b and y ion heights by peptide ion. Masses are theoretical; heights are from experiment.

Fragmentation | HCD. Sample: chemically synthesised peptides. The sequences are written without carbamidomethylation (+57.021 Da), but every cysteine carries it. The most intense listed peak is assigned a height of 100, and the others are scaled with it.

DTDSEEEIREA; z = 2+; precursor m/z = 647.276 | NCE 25
- 217.0819   53 <b2>
- 219.0975   7 <y2>
- 332.1089   33 <b3>
- 375.1987   82 <y3>
- 419.1409   22 <b4>
- 438.2089   2 <y7(2+)>
- 481.7249   3 <y8(2+)>
- 488.2827   42 <y4>
- 538.2305   10 <b9(2+)>
- 539.2384   8 <y9(2+)>
- 548.1835   16 <b5>
- 589.7622   5 <y10(2+)>
- 602.7518   13 <b10(2+)>
- 617.3253   54 <y5>
- 677.2261   14 <b6>
- 746.3679   100 <y6>
- 806.2687   21 <b7>
- 875.4105   58 <y7>
- 919.3527   14 <b8>
- 962.4425   70 <y8>
- 1075.4539   21 <b9>
- 1077.4695   86 <y9>
- 1204.4965   1 <b10>

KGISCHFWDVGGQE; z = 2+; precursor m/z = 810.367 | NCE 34
- 148.0604   10 <y1>
- 186.1237   5 <b2>
- 276.1190   17 <y2>
- 299.2078   9 <b3>
- 333.1405   7 <y3>
- 386.2398   3 <b4>
- 390.1619   11 <y4>
- 415.7025   10 <b7(2+)>
- 489.2303   8 <y5>
- 508.7422   9 <b8(2+)>
- 546.2704   7 <b5>
- 566.2557   100 <b9(2+)>
- 604.2573   2 <y6>
- 615.7899   17 <b10(2+)>
- 644.3006   15 <b11(2+)>
- 672.8113   13 <b12(2+)>
- 683.3293   28 <b6>
- 736.8406   7 <b13(2+)>
- 790.3366   3 <y7>
- 830.3978   27 <b7>
- 1016.4771   11 <b8>
- 1074.4640   2 <y9>
- 1131.5040   26 <b9>
- 1230.5724   13 <b10>
- 1287.5939   5 <b11>
- 1344.6154   5 <b12>

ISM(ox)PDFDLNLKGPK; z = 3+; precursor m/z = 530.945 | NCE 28
- 201.1234   7 <b2>
- 244.1656   1 <y2>
- 301.1870   6 <y3>
- 348.1588   2 <b3>
- 385.2502   6 <y7(2+)>
- 429.2820   3 <y4>
- 516.2979   6 <y9(2+)>
- 542.3661   3 <y5>
- 573.8113   4 <y10(2+)>
- 622.3377   100 <y11(2+)>
- 656.4090   6 <y6>
- 695.8554   21 <y12(2+)>
- 739.3714   27 <y13(2+)>
- 769.4930   4 <y7>
- 822.3339   2 <b7>
- 884.5200   4 <y8>
- 1031.5884   5 <y9>
- 1146.6154   3 <y10>
- 1243.6681   10 <y11>

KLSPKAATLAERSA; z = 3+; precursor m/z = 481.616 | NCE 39
- 242.1863   7 <b2>
- 329.2183   7 <b3>
- 333.1881   17 <y3>
- 426.2711   6 <b4>
- 462.2307   28 <y4>
- 509.2880   8 <y10(2+)>
- 533.2678   100 <y5>
- 554.3661   6 <b5>
- 557.8144   7 <y11(2+)>
- 601.3304   4 <y12(2+)>
- 646.3519   49 <y6>
- 747.3995   41 <y7>
- 818.4366   41 <y8>
- 889.4738   38 <y9>
- 1017.5687   8 <y10>